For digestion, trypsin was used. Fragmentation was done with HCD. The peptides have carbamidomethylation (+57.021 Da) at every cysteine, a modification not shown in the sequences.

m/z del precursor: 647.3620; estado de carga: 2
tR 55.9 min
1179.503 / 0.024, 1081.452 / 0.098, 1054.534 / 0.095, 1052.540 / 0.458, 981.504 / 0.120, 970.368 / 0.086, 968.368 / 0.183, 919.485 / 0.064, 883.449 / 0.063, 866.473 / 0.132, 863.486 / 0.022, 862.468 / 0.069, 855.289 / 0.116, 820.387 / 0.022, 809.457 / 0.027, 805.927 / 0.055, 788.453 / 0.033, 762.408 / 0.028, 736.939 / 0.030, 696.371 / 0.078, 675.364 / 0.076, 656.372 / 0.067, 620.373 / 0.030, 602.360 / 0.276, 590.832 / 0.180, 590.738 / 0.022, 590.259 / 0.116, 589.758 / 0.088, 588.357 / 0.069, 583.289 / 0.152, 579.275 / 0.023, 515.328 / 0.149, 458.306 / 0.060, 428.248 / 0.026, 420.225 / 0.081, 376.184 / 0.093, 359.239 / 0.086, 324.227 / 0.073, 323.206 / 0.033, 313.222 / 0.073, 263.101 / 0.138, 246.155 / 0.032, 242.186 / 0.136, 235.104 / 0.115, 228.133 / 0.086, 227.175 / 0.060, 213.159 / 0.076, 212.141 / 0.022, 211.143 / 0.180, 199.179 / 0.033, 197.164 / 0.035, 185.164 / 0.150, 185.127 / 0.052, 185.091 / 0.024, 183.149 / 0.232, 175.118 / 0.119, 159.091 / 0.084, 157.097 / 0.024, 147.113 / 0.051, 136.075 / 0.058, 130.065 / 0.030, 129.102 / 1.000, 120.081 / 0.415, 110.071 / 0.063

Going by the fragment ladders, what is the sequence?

For precursor m/z 647.3620 and charge 2+: neutral mass 1292.709 Da.

y series, reading in from the C-terminus, initial value water plus a proton (19.018):
y1 147.113: +128.095 = K
y3 420.225: +273.112 = a gap, perhaps C(+57.02) + L/I, or S + W
y4 583.289: +163.064 = Y
y5 696.371: +113.082 = L/I
y6 809.457: +113.086 = L/I
y7 866.473: +57.016 = G
y8 981.504: +115.031 = D
y9 1052.540: +71.036 = A
From the last y ion to the intact peptide (MH+): 241.18 = a gap, perhaps K + L/I

b series from the N-terminal end, starting value H+ (1.007):
b2 242.186: +241.179 = a gap, perhaps K + L/I
b3 313.222: +71.036 = A
b4 428.248: +115.026 = D

From these steps alone: (241.179 Da)ADGLLY(273.112 Da)K. L = Leu or Ile.

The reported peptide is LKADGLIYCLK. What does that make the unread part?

Gap 241.179 -> LK (241.179)
Gap 273.112 -> C[Carbamidomethyl]L (273.115)
The peptide's calculated mass is 1292.716 Da.

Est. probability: 99%
Fragment ions: 129.10 [y1-H2O], 136.08 [imm Y], 147.11 [y1], 242.19 [b2], 313.22 [b3], 420.23 [y3], 428.25 [b4], 583.29 [y4], 696.37 [y5], 809.46 [y6], 866.47 [y7], 981.50 [y8], 1052.54 [y9]